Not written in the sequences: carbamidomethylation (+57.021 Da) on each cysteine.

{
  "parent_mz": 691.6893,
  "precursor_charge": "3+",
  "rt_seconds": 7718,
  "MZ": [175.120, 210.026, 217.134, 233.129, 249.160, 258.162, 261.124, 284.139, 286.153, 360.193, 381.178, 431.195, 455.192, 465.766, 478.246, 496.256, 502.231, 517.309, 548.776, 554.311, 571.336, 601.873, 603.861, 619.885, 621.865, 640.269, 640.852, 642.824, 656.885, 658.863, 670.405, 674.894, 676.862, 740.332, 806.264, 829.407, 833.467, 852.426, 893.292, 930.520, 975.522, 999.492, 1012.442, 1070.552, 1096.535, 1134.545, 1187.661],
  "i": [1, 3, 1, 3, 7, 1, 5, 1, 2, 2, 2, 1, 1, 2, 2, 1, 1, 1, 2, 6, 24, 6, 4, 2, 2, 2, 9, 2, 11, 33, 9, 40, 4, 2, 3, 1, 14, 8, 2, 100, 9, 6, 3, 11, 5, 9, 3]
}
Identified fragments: 175.120 -> y1, 233.129 -> int PY-CO, 258.162 -> a2, 261.124 -> int PY, 284.139 -> int PW, 286.153 -> b2, 360.193 -> int PYV, 465.766 -> y7(2+), 554.311 -> y4-NH3, 571.336 -> y4, 640.269 -> b5-NH3, 670.405 -> y5, 740.332 -> b6-H2O, 833.467 -> y6, 930.520 -> y7, 1012.442 -> b9-H2O, 1187.661 -> y10
Top hit: VWEQNTQGSIPYVPWLR (0.90)
Modifications: none | Chemical formula: C97H141N25O26 | Precursor error: -0.9 ppm | From protein: Betaine lipid synthase (BTA1, Q6DN05) | Protein positions: 244-260 | Taxon: Chlamydomonas reinhardtii

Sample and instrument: The biological source of the sample is Chlamydomonas reinhardtii. Sample conditions: material: isolated lipid droplets; treatment: nitrogen starvation; genotype: abhd1-1 knockout. The protein sample was treated with trypsin for digestion. Measured on Q Exactive HF.